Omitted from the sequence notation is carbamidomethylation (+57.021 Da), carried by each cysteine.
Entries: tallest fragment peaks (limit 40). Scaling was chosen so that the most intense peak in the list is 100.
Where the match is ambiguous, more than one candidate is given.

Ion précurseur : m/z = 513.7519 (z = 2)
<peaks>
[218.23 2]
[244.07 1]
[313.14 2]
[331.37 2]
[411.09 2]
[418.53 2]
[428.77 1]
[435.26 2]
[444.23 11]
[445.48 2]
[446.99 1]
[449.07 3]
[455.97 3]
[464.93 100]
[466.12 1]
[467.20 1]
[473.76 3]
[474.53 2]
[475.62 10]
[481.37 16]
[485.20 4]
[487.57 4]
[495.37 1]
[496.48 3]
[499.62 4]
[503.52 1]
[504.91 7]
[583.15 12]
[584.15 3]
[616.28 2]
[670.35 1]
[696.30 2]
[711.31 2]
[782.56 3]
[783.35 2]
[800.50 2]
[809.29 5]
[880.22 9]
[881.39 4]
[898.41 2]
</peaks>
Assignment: SRS[+79.9663]GDILAK (0.98)
Mods: phosphorylation on S3; Formula: C39H72N13O17P; Calculated mass: 1025.4907 Da; Mass error: -1.4 ppm; Cleavages seen: 4 of 8; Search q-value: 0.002; Species: Mus musculus; Stretches of unproven order: S1-S3, G4-D5
Peak identities: {"p-H3PO4²⁺": 464.93, "b5": 583.15, "y4": 444.23, "b8": 880.22, "p-H2O²⁺": 504.91, "b7": 809.29, "b5-H3PO4": 485.20, "b8 isotope": 881.39, "b5 isotope": 584.15, "y6": 616.28, "y2": 218.23, "b7-H3PO4": 711.31, "b3-H3PO4": 313.14}

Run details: The sample comes from Mus musculus. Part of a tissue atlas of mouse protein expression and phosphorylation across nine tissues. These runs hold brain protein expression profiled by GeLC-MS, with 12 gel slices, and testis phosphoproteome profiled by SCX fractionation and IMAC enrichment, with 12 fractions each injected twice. Recorded for this sample: run type: fraction series; material: testis; extract: phosphopeptides, SCX-IMAC enrichment; fraction: 10. Peptides were produced with trypsin as the protease. Instrument = LTQ Orbitrap; fragmentation = CID. Fragments were measured at unit resolution, so match them within 0.5 m/z.